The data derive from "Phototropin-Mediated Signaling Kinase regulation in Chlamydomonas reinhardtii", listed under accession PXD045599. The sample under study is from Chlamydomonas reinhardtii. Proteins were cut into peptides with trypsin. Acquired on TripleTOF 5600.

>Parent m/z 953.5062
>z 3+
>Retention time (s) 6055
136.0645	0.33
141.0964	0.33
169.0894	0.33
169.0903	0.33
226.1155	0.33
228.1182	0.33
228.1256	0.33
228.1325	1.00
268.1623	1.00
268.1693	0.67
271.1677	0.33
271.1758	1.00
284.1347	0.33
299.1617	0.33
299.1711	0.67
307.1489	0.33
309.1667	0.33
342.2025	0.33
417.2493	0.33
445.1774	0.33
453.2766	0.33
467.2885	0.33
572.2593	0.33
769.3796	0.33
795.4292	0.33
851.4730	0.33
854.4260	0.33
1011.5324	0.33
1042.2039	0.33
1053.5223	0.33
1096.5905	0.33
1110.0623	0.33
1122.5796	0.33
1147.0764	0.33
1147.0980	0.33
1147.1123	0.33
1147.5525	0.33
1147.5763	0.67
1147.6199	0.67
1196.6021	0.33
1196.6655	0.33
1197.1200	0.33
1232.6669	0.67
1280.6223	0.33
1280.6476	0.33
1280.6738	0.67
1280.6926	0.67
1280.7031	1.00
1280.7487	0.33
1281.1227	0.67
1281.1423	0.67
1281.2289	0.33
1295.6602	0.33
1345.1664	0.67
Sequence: VAGAPAVTGDVAALRDVWEETSFVLER
Estimated confidence: 60%
Other possibilities: -
Observed mass: 2857.497 Da
Explained peaks: 228.1325 -> b3; 271.1758 -> a4; 299.1711 -> b4; 417.2493 -> y3; 851.4730 -> y7; 1147.0764 -> y20(2+); 1196.6021 -> y21(2+); 1280.6476 -> y23(2+)